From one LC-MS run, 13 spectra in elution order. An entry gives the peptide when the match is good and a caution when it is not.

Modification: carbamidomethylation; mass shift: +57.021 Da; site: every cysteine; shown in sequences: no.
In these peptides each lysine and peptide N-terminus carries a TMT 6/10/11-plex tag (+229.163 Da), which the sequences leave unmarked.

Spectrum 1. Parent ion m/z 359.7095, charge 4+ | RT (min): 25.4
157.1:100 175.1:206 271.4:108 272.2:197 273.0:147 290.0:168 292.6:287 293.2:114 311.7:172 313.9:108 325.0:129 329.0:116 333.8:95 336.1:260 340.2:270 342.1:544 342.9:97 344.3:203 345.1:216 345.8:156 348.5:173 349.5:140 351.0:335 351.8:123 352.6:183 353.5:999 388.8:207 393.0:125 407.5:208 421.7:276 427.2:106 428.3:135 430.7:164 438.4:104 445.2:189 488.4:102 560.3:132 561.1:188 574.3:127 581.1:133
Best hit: unassigned
Precursor neutral mass: 1434.809 Da

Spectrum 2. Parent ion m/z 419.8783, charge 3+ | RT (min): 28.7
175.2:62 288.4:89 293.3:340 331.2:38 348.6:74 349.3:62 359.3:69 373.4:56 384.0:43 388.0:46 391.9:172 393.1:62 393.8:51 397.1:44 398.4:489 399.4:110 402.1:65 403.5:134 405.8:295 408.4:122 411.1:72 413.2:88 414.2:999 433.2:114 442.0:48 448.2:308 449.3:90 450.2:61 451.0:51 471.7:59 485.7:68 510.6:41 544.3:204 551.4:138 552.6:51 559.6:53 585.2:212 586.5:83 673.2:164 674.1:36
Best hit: EGQEHCLR [very likely]
Mass error: -0.3 ppm
Share of listed intensity explained: 54%
Bonds covered: 6 of 7
Protein's organism: Paratrimastix pyriformis
Precursor neutral mass: 1256.613 Da
Order not fixed by the main ion series: G2-Q3
Fragment assignments:
precursor-18(3+)	414.2
y4(2+)	293.3
y3	448.2
b5(2+)	405.8
y4	585.2
b3	544.3
b4	673.2
y3 M+1	449.3
y2	288.4
b1	359.3
y1	175.2
a1	331.2
b4 M+1	674.1

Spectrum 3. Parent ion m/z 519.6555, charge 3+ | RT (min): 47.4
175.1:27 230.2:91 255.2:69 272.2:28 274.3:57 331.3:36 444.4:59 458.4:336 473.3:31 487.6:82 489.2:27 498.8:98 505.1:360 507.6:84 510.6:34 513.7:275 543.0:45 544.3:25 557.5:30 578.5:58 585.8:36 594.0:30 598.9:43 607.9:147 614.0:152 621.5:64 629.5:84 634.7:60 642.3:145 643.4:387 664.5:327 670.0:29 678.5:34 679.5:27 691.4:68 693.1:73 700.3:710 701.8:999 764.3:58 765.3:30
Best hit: unidentified
Precursor neutral mass: 1555.945 Da

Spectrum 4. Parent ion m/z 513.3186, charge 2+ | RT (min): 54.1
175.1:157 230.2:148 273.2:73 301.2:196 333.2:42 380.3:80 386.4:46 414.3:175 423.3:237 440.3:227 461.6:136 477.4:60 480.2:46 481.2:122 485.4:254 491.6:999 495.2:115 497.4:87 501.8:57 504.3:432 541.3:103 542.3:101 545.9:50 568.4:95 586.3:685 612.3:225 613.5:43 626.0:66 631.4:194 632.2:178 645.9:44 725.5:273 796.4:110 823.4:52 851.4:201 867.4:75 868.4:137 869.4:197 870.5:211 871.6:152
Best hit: ALATPPAR [very likely]
Mass error: -0.6 ppm
Share of listed intensity explained: 51%
Bonds covered: 5 of 7
Protein's organism: Paratrimastix pyriformis
Precursor neutral mass: 1024.623 Da
Order not fixed by the main ion series: P5-A7
Fragment assignments:
b4	586.3
precursor-18(2+)	504.3
y7	725.5
b3	485.4
y4-17	423.3
y4	440.3
y6	612.3
b7	851.4
b1	301.2
b2	414.3
y1	175.1
y5	541.3
b4-18	568.4
a1	273.2
a7	823.4
a2	386.4
y6 M+1	613.5

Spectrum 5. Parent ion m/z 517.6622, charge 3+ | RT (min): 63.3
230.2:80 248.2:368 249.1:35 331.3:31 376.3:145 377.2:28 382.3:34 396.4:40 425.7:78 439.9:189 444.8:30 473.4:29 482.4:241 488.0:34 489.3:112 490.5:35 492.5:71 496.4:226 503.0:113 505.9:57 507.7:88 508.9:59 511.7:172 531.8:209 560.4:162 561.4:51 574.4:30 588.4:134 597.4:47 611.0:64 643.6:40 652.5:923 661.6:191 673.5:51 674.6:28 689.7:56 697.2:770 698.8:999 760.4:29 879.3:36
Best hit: ETSRLFVLK [toss-up]
Precursor neutral mass: 1549.965 Da
Fragment assignments:
b6(2+)	482.4
b7(2+)	531.8
precursor-18(3+)	511.7
y1	376.3
y3 or b8(2+)	588.4
y6(2+)	503.0
y2	489.3
y2 M+1	490.5
a1	331.3
y1 M+1	377.2

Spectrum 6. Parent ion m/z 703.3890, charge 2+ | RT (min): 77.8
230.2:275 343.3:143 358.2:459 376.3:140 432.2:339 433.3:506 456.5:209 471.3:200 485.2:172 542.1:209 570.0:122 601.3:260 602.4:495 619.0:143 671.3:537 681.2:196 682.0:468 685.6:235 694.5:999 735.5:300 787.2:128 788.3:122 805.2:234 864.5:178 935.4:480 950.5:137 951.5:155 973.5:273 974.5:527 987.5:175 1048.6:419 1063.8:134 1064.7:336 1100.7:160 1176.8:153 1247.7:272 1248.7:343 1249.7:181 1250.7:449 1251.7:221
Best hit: QLAETQSLMR [likely]
Precursor neutral mass: 1404.763 Da
Fragment assignments:
precursor-18(2+)	694.5
b4	671.3
y8	935.4
b1	358.2
y9	1048.6
y6	735.5
b2	471.3
y7	864.5
b7	987.5
b8	1100.7

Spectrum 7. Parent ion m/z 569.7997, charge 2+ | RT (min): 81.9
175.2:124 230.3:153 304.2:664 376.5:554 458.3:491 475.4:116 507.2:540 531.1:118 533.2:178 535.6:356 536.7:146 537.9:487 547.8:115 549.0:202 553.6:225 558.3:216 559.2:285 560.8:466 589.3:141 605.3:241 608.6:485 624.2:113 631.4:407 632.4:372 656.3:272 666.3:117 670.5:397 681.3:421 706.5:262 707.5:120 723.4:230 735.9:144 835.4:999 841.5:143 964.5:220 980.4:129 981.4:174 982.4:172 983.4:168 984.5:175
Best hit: LDFTEER [likely]
Precursor neutral mass: 1137.585 Da
Fragment assignments:
b5	835.4
y2	304.2
b2	458.3
precursor-18(2+)	560.8
y5	681.3
b4	706.5
b3	605.3
b6	964.5
y1	175.2
b4 M+1	707.5

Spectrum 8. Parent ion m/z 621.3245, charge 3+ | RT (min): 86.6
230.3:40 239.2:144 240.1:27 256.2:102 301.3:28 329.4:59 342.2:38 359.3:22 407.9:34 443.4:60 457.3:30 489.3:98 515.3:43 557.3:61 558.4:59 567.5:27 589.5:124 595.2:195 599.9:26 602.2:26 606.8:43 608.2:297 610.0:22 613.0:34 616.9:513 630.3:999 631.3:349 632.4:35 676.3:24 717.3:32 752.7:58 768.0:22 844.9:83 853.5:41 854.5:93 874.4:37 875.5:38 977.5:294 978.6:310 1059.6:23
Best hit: VWDVRPYCPTPSR [near certain]
Mass error: +0.5 ppm
Share of listed intensity explained: 62%
Bonds covered: 7 of 12
Protein's organism: Paratrimastix pyriformis
Precursor neutral mass: 1860.952 Da
Order not fixed by the main ion series: P6-Y7, P9-R13
Fragment assignments:
b3	630.3
y10(2+)	616.9
b3 M+1	631.3
y10-17(2+) or y10-18(2+)	608.2
y8	977.5
y8(2+)	489.3
y5	557.3
b1	329.4
b2	515.3
y3-17	342.2
y6	717.3
a1	301.3
y9(2+)	567.5

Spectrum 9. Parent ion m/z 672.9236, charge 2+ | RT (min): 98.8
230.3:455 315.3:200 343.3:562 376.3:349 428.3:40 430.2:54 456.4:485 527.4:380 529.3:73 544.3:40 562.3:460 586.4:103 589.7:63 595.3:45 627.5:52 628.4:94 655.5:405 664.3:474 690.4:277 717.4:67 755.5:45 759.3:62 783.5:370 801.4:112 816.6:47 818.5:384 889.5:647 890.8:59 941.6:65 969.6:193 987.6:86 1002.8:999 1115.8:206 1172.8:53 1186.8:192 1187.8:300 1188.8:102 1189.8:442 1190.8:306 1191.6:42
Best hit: ILAQQWK [near certain]
Mass error: -0.3 ppm
Share of listed intensity explained: 70%
Bonds covered: 6 of 6
Protein's organism: Paratrimastix pyriformis
Precursor neutral mass: 1343.833 Da
Order not fixed by the main ion series: none
Fragment assignments:
y6	1002.8
y5	889.5
b1	343.3
b2	456.4
precursor-18(2+)	664.3
y2	562.3
b4	655.5
y4	818.5
b3	527.4
b5	783.5
y1	376.3
y3	690.4
a1	315.3
b6	969.6
y4-17	801.4
a6	941.6
a4	627.5
a5	755.5
y2-18	544.3
a2	428.3

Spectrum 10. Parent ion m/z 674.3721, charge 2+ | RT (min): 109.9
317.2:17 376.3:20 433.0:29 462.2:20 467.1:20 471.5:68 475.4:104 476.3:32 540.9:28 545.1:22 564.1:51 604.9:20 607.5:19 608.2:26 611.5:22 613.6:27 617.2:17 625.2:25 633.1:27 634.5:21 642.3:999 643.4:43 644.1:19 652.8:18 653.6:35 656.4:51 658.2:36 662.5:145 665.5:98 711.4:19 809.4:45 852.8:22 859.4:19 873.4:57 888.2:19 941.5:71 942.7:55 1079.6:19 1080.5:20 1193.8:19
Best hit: unassigned
Precursor neutral mass: 1346.730 Da

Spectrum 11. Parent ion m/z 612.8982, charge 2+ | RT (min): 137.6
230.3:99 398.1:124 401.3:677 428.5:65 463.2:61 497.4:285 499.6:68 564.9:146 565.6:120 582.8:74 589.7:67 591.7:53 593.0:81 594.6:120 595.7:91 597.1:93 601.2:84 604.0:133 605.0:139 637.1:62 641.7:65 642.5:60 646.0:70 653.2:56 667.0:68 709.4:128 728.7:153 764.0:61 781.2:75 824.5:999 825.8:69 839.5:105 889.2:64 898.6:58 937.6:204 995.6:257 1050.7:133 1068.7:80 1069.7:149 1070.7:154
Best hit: PAVLVDLLR [very likely]
Mass error: +1.1 ppm
Share of listed intensity explained: 51%
Bonds covered: 7 of 8
Precursor neutral mass: 1223.782 Da
Order not fixed by the main ion series: L4-V5
Fragment assignments:
b6	824.5
y3	401.3
b3	497.4
b7	937.6
y6	728.7
b8	1050.7
precursor-18(2+)	604.0
b5	709.4
b2	398.1
y8	898.6

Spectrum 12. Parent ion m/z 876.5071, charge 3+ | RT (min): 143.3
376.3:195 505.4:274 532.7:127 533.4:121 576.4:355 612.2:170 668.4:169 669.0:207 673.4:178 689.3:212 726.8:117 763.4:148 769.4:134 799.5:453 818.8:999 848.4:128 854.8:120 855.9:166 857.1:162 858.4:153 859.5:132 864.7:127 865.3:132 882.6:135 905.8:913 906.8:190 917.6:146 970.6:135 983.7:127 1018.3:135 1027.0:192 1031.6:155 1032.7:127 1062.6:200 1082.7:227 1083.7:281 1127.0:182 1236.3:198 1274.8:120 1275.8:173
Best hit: unassigned
Precursor neutral mass: 2626.499 Da

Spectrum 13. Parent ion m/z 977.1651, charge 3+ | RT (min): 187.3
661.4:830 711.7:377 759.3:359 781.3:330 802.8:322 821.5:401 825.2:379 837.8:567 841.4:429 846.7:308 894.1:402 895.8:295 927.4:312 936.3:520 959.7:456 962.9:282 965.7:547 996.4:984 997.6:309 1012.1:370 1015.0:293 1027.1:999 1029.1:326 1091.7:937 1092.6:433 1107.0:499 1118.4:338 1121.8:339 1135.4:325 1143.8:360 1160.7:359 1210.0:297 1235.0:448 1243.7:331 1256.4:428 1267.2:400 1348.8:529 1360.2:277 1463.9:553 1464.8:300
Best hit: ALTYAVGWWADPILFGDYPLEM[Oxidation]R [very likely]
Mass error: +0.4 ppm
Share of listed intensity explained: 30%
Bonds covered: 7 of 22
Protein's organism: Paratrimastix pyriformis
Precursor neutral mass: 2928.473 Da
Order not fixed by the main ion series: A1-A10, G16-Y18, P19-R23
Fragment assignments:
y8	996.4
y5	661.4
b13(2+)	837.8
b11	1463.9
b10	1348.8
b14(2+)	894.1
y9	1143.8
b12(2+)	781.3
b18(2+)	1135.4
b11 M+1	1464.8

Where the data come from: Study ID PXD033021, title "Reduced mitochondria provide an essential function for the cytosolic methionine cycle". The biological material was derived from Paratrimastix pyriformis. The protein sample was treated with trypsin for digestion. MS2 spectra: CID, acquired on Orbitrap Fusion. Fragments were measured at unit resolution, so match them within 0.5 m/z.